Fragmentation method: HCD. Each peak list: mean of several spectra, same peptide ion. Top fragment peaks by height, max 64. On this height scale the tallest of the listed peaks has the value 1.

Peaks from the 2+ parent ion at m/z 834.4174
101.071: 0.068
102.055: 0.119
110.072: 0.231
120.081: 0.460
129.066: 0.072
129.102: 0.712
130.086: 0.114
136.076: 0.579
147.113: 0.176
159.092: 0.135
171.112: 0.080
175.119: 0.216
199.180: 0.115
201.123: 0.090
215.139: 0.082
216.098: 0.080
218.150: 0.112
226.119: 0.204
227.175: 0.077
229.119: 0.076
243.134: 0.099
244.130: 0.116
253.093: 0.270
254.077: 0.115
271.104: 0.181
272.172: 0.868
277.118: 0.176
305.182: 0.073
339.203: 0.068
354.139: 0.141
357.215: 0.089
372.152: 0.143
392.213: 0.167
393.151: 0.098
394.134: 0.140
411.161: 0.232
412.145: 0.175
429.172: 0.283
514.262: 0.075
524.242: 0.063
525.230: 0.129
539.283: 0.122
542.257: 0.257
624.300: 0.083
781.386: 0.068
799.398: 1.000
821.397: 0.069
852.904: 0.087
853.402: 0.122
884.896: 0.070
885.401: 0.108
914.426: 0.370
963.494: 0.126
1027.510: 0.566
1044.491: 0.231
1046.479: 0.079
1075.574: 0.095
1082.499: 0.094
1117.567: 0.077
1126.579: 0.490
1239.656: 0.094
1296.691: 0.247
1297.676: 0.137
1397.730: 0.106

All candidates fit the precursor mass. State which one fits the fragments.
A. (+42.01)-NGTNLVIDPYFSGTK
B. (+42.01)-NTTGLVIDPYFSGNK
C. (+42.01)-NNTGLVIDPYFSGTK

C, which is (+42.01)-NNTGLVIDPYFSGTK. b and y ion matches: 12 for A, 1 for B and 16 for C.

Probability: 99%
What each peak is: y7 at 799.398; y1-18 at 129.102; imm Y at 136.076; y9 at 1027.510; y10 at 1126.579; imm F at 120.081; y8 at 914.426; b4 at 429.172; b2-18 at 253.093; b5 at 542.257; y12 at 1296.691; b4-18 at 411.161; b2 at 271.104; y1 at 147.113; b4-17 at 412.145; y4 at 392.213; b3 at 372.152; b3-18 at 354.139; y12 isotope at 1297.676; b5-17 at 525.230; y5 at 539.283; b2-17 at 254.077; y1-17 at 130.086; y13 at 1397.730; y11 at 1239.656; int. ID-28 at 201.123; b6-17 at 624.300; int. GL at 171.112; int. NT at 216.098; int. ID at 229.119; y9^2+ at 514.262; y3 at 305.182; a1 at 129.066; y7-18 at 781.386; b5-18 at 524.242